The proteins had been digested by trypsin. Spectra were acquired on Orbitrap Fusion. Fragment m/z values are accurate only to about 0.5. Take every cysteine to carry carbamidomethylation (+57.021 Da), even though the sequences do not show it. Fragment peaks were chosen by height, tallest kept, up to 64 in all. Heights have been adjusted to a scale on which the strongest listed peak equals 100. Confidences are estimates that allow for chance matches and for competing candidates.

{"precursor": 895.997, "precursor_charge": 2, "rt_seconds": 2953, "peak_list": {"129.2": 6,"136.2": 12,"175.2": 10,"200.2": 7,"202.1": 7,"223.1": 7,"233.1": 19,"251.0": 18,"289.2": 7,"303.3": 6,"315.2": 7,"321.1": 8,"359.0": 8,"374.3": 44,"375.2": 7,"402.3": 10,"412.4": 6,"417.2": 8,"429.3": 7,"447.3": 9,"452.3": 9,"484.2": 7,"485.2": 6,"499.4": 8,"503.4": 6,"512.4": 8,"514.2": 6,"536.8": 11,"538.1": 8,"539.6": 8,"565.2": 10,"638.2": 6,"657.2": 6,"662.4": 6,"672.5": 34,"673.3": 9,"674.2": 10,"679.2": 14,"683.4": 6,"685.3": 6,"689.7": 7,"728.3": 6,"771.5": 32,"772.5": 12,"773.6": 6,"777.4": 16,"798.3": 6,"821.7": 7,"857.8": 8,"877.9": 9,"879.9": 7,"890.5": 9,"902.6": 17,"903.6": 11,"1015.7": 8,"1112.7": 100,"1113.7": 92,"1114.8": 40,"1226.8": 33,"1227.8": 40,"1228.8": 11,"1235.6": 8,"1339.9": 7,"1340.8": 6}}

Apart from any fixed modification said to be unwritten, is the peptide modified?
No, nothing to report.

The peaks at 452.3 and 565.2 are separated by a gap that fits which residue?
Observed 112.9, residue mass 113.1, matched to leucine or isoleucine (L/I).

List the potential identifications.
#1 YSSNLNPLMVGLTLIR [almost certain]

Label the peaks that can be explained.
1112.7 [y10] | 672.5 [y6] | 1226.8 [y11] | 771.5 [y7] | 233.1 [b2-H2O] | 251.0 [b2] | 902.6 [y8] | 679.2 [b6] | 772.5 [y7 iso1] | 903.6 [y8 iso1] | 565.2 [b5] | 175.2 [y1] | 452.3 [b4] | 673.3 [y6 iso1] | 499.4 [y9-H2O++] | 1015.7 [y9] | 321.1 [b3-NH3] | 1339.9 [y12] | 223.1 [a2] | 662.4 [b6-NH3] | 1340.8 [y12 iso1]

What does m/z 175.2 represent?
That's y1 at m/z 175.2, in other words the last residue (R), charge 1+.